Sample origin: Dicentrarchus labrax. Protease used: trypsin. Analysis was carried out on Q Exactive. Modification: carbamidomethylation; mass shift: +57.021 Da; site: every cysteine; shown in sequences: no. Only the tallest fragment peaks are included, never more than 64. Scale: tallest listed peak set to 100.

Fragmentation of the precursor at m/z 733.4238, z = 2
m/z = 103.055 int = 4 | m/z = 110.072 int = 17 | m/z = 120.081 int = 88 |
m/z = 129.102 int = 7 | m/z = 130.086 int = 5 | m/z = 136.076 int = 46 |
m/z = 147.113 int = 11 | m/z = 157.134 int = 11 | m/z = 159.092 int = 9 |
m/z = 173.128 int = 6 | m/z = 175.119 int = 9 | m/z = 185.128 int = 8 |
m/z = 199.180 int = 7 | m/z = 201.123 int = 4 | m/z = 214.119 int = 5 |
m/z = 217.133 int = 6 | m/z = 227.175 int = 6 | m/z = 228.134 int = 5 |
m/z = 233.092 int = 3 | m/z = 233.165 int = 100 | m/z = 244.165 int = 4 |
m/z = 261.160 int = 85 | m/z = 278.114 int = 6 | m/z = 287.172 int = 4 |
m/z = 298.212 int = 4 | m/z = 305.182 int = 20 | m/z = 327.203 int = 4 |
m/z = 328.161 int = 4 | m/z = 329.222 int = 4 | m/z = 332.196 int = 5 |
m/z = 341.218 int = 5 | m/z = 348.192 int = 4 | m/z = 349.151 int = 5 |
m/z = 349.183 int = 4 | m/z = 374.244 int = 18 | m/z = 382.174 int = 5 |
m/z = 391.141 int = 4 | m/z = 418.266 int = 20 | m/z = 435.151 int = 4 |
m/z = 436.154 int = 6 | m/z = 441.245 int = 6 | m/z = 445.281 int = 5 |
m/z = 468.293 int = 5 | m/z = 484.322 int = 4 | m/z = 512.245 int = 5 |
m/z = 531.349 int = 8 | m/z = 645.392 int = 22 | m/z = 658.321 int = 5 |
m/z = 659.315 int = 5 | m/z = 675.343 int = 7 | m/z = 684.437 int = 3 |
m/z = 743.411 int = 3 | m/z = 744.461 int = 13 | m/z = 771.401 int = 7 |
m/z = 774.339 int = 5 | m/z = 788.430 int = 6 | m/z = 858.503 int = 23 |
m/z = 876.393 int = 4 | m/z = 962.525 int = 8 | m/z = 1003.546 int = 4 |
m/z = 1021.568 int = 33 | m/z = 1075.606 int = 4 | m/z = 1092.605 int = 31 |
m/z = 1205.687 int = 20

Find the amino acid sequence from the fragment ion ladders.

Precursor: m/z 733.4238; charge: 2+; neutral mass: 1464.833 Da.

y series, reading in from the C-terminus, initial value water plus a proton (19.018):
y1 147.113: +128.095 = K
y3 305.182: +158.069 = a gap consistent with A + S, or G + T
y4 418.266: +113.084 = L/I
y5 531.349: +113.083 = L/I
y6 645.392: +114.043 = N
y7 744.461: +99.069 = V
y8 858.503: +114.042 = N
y9 1021.568: +163.065 = Y
y10 1092.605: +71.037 = A
y11 1205.687: +113.082 = L/I
Remaining mass between the last y ion and MH+: 260.15 = a gap consistent with F + L/I

b series, read from the N-terminus, beginning at a proton (1.007):
b2 261.160: +260.153 = a gap consistent with F + L/I
b3 374.244: +113.084 = L/I
b4 445.281: +71.037 = A

That gives <gap 260.153>LAYNVNLL<gap 158.069>K; these steps do not settle the rest. Read L as L or I.

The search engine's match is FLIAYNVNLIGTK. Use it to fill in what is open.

- FL: calculated 260.152, observed 260.153
- GT: calculated 158.069, observed 158.069
The whole peptide comes to 1464.834 Da, against 1464.833 measured.

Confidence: very strong, 99%
Ions assigned:
immonium F	120.081
y1-H2O	129.102
y1-NH3	130.086
immonium Y	136.076
y1	147.113
IA-CO internal	157.134
IA internal	185.128
LI-CO internal	199.180
NV internal	214.119
LI internal	227.175
NL internal	228.134
a2	233.165
b2	261.160
YN internal	278.114
y3-H2O	287.172
LIA internal	298.212
y3	305.182
VNL internal	327.203
NVN internal	328.161
NLI internal	341.218
IAY internal	348.192
AYN internal	349.151
b3	374.244
y4	418.266
NVNL internal	441.245
b4	445.281
y5	531.349
y6	645.392
y7	744.461
y8	858.503
y9	1021.568
y10	1092.605
y11	1205.687